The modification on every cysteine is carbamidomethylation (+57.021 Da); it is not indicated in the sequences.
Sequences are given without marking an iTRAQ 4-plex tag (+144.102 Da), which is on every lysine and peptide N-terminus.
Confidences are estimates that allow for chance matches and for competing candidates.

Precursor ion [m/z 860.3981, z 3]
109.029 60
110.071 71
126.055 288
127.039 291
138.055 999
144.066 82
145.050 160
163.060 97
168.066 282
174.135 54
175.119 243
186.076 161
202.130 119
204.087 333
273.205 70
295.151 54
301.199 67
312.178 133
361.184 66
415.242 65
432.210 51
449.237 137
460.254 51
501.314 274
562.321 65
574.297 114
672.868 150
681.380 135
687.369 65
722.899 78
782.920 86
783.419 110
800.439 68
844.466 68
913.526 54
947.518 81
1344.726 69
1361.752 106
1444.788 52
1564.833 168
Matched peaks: 175.119 [y1 +R], 312.178 [y2 +H], 449.237 [y3 +H], 562.321 [y4 +L], 947.518 [y8], 202.130 [b1 +G], 301.199 [b2 +V], 415.242 [b3 +N], 800.439 [b7], 913.526 [b8 +L], 295.151 [y2-NH3], 432.210 [y3-NH3], 783.419 [b7-NH3], 174.135 [a1], 273.205 [a2], 138.055 [ox HexNAc fragment], 144.066 [ox HexNAc fragment], 168.066 [ox HexNAc-2H2O], 186.076 [ox HexNAc-H2O], 204.087 [ox HexNAc], 681.380 [Y0++], 782.920 [Y1++], 1361.752 [Y0], 1564.833 [Y1], 110.071 [imm. H]
Rank 1: GVN[+1216.4229]GSQLLHHR isolated at M+1 - probable
Formula: C101[13C]3H172N23[15N]O51; Share of listed intensity explained: 67%; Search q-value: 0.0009; Measured neutral mass: 2578.172 Da (M+1 peak); Stretches of unproven order: G4-L7

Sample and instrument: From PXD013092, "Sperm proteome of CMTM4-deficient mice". Species of origin: Mus musculus. Sample details: material: sperm; itraq mix: Cmtm4 knockout and wild type. The digestion used trypsin. Instrument: Q Exactive.